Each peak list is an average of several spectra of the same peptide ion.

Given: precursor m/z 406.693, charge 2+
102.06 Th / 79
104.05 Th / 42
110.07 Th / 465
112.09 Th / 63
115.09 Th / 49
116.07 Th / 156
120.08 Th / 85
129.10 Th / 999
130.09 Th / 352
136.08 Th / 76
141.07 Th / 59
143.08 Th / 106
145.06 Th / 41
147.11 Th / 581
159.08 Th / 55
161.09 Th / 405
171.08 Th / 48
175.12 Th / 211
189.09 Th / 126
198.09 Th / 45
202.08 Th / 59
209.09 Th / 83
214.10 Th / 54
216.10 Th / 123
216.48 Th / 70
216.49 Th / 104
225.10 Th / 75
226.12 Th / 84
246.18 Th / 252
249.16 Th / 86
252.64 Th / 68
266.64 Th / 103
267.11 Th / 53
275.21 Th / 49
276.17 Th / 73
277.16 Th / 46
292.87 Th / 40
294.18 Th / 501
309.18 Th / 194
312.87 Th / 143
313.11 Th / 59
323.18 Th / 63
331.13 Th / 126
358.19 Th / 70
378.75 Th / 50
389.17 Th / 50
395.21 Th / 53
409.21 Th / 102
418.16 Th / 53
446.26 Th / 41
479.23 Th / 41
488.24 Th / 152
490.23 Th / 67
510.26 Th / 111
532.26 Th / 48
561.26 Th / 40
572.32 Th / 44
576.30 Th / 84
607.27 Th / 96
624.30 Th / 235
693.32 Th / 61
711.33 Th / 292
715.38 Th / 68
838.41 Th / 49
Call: TSNTDFK
How sure: high, 99%
PTMs: none | Monoisotopic mass: 811.3712 Da | Matched intensity: 52% | Bonds covered: 6 of 6 | Species: Escherichia coli
Peaks accounted for: immonium F (120.08) | y1-H2O (129.10) | y1-NH3 (130.09) | y1 (147.11) | a2 (161.09) | b2-H2O (171.08) | b2 (189.09) | y2-H2O (276.17) | y2-NH3 (277.16) | y2 (294.18) | int(NTD-H2O) (313.11) | int(NTD) (331.13) | y3 (409.21) | int(SNTD) (418.16) | y4 (510.26) | y5-NH3 (607.27) | y5 (624.30) | y6-H2O (693.32) | y6 (711.33)

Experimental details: The analysed material came from Escherichia coli. Tandem mass spectra were obtained by HCD.